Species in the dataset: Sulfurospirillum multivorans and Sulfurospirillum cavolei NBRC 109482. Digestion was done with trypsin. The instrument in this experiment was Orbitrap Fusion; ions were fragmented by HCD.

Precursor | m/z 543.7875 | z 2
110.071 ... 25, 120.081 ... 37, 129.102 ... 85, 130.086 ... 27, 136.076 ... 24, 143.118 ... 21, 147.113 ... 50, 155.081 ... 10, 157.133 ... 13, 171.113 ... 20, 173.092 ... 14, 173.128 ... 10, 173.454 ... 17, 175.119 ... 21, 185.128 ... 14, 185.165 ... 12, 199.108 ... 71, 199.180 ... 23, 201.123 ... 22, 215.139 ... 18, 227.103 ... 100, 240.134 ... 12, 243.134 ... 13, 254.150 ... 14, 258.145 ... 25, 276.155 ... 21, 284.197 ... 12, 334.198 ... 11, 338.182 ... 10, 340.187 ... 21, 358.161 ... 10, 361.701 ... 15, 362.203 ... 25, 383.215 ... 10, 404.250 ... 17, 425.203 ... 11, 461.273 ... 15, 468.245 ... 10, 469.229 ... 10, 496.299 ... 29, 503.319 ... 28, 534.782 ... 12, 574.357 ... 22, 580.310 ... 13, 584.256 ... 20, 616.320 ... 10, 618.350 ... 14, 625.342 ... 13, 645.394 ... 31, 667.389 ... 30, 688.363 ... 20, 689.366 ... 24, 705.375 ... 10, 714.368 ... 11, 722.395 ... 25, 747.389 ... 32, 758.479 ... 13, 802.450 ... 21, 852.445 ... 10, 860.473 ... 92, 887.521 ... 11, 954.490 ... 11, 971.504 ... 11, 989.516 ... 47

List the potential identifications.
  PELEDVKEK 99%

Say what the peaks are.
129.102 -> y1-18, 130.086 -> y1-17, 147.113 -> y1, 199.108 -> a2, 215.139 -> int(EL-28), 227.103 -> b2, 243.134 -> int(EL), 258.145 -> y2-18, 276.155 -> y2, 340.187 -> b3, 358.161 -> int(LED), 404.250 -> y3, 469.229 -> b4, 503.319 -> y4, 534.782 -> p-18^2, 584.256 -> b5, 618.350 -> y5, 747.389 -> y6, 860.473 -> y7, 971.504 -> y8-18, 989.516 -> y8

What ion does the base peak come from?
m/z 227.103, ion b2, the first 2 residues (PE), charge 1+.